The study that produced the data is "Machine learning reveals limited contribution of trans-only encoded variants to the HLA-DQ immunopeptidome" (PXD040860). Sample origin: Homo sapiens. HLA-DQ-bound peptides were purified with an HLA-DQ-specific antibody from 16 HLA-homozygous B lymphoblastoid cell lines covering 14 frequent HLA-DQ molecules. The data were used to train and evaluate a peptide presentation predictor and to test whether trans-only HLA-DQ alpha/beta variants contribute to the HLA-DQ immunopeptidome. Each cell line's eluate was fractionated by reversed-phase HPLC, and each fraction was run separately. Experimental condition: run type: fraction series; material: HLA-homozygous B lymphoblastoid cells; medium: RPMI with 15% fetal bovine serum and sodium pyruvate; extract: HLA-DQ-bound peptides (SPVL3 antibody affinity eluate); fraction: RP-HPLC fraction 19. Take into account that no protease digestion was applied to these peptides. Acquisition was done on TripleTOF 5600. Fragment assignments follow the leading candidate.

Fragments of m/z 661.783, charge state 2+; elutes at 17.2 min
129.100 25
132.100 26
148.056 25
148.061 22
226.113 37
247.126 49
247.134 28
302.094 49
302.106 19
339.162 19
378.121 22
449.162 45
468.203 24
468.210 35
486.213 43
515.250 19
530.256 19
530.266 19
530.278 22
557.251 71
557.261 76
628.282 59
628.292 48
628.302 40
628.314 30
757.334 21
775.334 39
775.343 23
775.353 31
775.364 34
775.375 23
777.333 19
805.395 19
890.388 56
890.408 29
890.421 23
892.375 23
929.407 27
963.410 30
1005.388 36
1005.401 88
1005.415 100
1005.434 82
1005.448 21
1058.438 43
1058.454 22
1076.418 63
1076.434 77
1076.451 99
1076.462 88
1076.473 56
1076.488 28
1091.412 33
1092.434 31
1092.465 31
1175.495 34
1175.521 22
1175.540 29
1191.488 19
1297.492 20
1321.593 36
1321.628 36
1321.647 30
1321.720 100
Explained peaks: 148.06 is y1 +E | 247.13 is y2 +V | 486.21 is b4 | 557.26 is b5 +A | 628.29 is b6 +A | 775.36 is b7 +F | 890.39 is b8 +D | 1005.42 is b9 +D | 1076.45 is b10 +A | 1175.52 is b11 +V | 1076.49 is y10-H2O | 339.16 is b3-H2O | 468.21 is b4-H2O | 1058.44 is b10-H2O
First choice: [+42.0106]-ADKEAAFDDAVE (0.90)
Modified residues: acetylation on the N-terminus
Molecular formula: C56H83N13O24
Backbone bonds with an ion: 8 of 11
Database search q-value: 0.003
Precursor neutral mass: 1321.551 Da
Order not fixed by the main ion series: A1-E4